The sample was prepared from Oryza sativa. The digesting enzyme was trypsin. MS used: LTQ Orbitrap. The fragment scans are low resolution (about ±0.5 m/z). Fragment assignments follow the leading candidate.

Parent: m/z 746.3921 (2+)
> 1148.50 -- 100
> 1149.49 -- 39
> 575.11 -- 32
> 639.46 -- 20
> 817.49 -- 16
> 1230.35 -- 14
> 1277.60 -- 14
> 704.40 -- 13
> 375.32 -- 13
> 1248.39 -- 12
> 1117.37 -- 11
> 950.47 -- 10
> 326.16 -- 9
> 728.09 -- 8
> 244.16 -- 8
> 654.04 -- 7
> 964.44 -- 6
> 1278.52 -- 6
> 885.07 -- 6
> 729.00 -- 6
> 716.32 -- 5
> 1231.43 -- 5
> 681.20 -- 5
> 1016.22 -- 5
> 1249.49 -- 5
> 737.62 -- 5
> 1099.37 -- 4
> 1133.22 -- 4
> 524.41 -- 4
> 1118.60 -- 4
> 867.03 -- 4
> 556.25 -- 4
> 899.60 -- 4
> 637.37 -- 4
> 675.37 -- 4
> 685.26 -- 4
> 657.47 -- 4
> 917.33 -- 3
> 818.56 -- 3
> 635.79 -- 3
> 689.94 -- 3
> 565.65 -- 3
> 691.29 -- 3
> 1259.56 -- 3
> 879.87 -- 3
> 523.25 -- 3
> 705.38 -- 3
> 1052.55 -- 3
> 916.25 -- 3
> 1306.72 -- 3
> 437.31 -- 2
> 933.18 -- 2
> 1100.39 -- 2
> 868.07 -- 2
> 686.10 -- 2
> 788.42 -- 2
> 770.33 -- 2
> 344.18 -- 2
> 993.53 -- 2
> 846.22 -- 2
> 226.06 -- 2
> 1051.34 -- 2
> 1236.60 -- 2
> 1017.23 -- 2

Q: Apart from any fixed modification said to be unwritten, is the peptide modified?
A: Negative.

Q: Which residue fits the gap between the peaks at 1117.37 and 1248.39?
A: The gap amounts to 131.02; the matching residue is methionine (M) at residue mass 131.04.

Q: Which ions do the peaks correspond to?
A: 244.16 is y2; 375.32 is y3; 704.40 is y6; 817.49 is y7; 964.44 is y8; 1148.50 is y10; 1277.60 is y11; 639.46 is y11^2; 689.94 is y12^2; 344.18 is b3; 675.37 is b6; 788.42 is b7; 917.33 is b8; 1117.37 is b10; 1248.39 is b11; 226.06 is y2-H2O; 1259.56 is y11-H2O; 326.16 is b3-H2O; 770.33 is b7-H2O; 1099.37 is b10-H2O; 1230.35 is b11-H2O; 575.11 is y5 or y10^2; 705.38 is y6+i; 818.56 is y7+i; 1100.39 is b10-H2O+i; 1149.49 is y10+i; 1231.43 is b11-H2O+i; 1249.49 is b11+i; 1278.52 is y11+i

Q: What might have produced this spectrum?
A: LTEPSFLESLMPK
ID confidence: firm
Lower-ranked matches: -

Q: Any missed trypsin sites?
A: Zero.

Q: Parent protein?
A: Tripeptidyl-peptidase 2 (TPP2, Q6ESI7), residues 88 to 100; it is shared, with other genes numbering 2.

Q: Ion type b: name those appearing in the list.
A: b3, b6, b7, b8, b10 and b11.

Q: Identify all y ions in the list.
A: y2, y3, y6, y7, y8, y10, y11 and y12.